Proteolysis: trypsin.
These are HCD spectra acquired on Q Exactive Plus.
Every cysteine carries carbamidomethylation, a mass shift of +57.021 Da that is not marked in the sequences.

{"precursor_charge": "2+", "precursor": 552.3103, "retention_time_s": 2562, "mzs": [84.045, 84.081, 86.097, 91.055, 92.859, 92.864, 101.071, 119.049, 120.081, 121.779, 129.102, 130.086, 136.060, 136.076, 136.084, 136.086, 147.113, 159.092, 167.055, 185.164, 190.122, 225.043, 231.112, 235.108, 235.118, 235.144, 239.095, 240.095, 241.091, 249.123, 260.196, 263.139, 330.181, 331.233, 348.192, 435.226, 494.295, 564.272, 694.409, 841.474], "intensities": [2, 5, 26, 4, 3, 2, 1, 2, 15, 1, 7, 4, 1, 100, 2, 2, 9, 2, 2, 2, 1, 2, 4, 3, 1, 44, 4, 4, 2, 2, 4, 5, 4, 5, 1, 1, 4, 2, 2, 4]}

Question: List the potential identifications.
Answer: {"YVFTVYALK": "99%"}

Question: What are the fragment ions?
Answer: 147.113 is y1 | 260.196 is y2 | 331.233 is y3 | 494.295 is y4 | 694.409 is y6 | 841.474 is y7 | 263.139 is b2 | 129.102 is y1-H2O | 130.086 is y1-NH3 | 235.144 is a2 | 231.112 is int(FT-H2O) | 235.108 is int(YA) | 249.123 is int(FT) | 330.181 is int(VFT-H2O) | 348.192 is int(VFT) | 84.081 is K-NH3 immonium | 86.097 is L/I immonium | 120.081 is F immonium | 136.076 is Y immonium

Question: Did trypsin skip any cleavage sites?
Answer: None were missed.

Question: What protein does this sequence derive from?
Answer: Kinase inhibitor (LMG27198_07180, A0A9W6GRT8, Methylocystis echinoides), residues 142 to 150 (shared; other genes: 2).

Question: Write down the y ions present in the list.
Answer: y1, y2, y3, y4, y6 and y7.

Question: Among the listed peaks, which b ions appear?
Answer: b2.